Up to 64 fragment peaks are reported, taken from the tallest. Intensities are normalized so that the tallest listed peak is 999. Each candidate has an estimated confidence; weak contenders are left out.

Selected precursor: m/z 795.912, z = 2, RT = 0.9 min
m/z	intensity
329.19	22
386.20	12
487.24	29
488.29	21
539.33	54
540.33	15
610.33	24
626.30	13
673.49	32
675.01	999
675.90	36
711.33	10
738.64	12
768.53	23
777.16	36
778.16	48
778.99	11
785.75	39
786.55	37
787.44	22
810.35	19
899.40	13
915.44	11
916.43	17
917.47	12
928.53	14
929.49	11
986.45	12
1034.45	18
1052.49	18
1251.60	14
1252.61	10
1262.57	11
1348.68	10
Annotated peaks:
329.19 y3
539.33 y5
610.33 y6
768.53 y8
675.01 y14 2+
1052.49 b11
1262.57 b13
1034.45 b11-H2O
540.33 y5 isotope
Best candidate: ELPPPASMSAAPLPGR
ID confidence: very strong
Formula: C70H115N19O21S | Explained intensity: 70% | Bonds covered: 5 of 15 | Order not fixed by the main ion series: E1-L2, P3-M8, S9-A10, P12-L13, P14-R16

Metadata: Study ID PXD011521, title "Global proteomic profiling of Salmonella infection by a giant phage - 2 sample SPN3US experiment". Proteins were digested with trypsin. Mass spectrometer used: LTQ Orbitrap Velos. Fragment tolerance: 0.5 m/z.